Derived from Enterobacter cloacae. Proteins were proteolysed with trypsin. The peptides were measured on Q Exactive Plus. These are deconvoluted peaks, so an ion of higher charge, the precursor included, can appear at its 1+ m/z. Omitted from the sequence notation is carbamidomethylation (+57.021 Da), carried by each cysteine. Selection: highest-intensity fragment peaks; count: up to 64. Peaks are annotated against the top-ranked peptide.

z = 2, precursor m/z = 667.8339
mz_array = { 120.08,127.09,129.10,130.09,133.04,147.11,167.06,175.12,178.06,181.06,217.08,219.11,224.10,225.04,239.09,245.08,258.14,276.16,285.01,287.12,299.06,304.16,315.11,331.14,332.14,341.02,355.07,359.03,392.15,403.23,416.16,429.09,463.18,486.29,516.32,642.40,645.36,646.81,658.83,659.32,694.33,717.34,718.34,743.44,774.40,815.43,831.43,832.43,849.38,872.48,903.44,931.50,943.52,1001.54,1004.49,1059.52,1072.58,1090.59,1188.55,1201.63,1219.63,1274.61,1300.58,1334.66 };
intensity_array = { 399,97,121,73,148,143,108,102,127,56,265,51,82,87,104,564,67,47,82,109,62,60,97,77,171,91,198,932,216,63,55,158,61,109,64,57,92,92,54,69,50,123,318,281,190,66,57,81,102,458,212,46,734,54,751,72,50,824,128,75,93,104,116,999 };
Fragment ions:
147.11,y1
276.16,y2
486.29,y4
642.40,y5
743.44,y6
872.48,y7
943.52,y8
1090.59,y9
1219.63,y10
245.08,b2
392.15,b3
463.18,b4
849.38,b7
1059.52,b9
1188.55,b10
129.10,y1-H2O
130.09,y1-NH3
258.14,y2-H2O
1072.58,y9-H2O
1201.63,y10-H2O
217.08,a2
658.83,p-H2O^2+
659.32,p-NH3^2+
1334.66,p
219.11,internal-FA
120.08,immonium F
Hits:
#1 DEFAETRPLEK [confident]
Elemental formula: C58H91N15O21
Theoretical neutral mass: 1333.6514 Da
Share of listed intensity explained: 53%
Bond coverage: 9 of 10
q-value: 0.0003
Observed mass: 1333.653 Da
Residues the ladder does not order: P8-L9